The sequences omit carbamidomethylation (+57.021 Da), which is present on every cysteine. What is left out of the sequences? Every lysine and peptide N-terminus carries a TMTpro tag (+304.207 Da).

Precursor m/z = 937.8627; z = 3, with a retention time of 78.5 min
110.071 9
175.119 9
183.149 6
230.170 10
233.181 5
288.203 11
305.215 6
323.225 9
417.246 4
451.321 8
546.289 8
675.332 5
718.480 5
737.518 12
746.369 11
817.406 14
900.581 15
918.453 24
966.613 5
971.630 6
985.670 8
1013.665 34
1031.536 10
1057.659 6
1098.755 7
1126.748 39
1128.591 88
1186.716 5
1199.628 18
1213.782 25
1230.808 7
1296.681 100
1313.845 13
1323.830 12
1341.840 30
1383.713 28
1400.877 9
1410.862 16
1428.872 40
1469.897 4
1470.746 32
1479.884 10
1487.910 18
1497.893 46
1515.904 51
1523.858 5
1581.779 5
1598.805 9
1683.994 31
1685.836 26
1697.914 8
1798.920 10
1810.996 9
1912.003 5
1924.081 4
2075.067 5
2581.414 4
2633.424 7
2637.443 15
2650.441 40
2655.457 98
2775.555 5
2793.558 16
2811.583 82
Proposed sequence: KYLLSQSSPAPLTAAEEELR [0.99]
Modified residues: only the fixed ones | Chemical formula: C113[13C]14H209N27[15N]4O39 | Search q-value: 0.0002 | Taxon: Rattus norvegicus | Residues whose order the peaks leave open: none
Ions assigned:
* 175.119 = y(1)
* 288.203 = y(2)
* 305.215 = intact tag
* 417.246 = y(3)
* 546.289 = y(4)
* 675.332 = y(5)
* 737.518 = b(1)
* 746.369 = y(6)
* 817.406 = y(7)
* 900.581 = b(2)
* 918.453 = y(8)
* 985.670 = a(3)
* 1013.665 = b(3)
* 1031.536 = y(9)
* 1098.755 = a(4)
* 1126.748 = b(4)
* 1128.591 = y(10)
* 1199.628 = y(11)
* 1213.782 = b(5)
* 1296.681 = y(12)
* 1313.845 = a(6)
* 1323.830 = b(6)-H2O
* 1341.840 = b(6)
* 1383.713 = y(13)
* 1400.877 = a(7)
* 1410.862 = b(7)-H2O
* 1428.872 = b(7)
* 1470.746 = y(14)
* 1487.910 = a(8)
* 1497.893 = b(8)-H2O
* 1515.904 = b(8)
* 1581.779 = y(15)-NH3
* 1598.805 = y(15)
* 1683.994 = b(10)
* 1685.836 = y(16)
* 1798.920 = y(17)
* 1912.003 = y(18)
* 2075.067 = y(19)
* 2811.583 = parent

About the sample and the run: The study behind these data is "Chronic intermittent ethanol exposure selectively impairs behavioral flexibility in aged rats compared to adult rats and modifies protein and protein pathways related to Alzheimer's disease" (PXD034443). Species: Rattus norvegicus. The sample: material: hippocampus; time: young adult (8 weeks old at start); tmt mix: ethanol gavage and water gavage rats; fraction: 11. The digest was prepared with trypsin. Spectra were acquired on Q Exactive HF.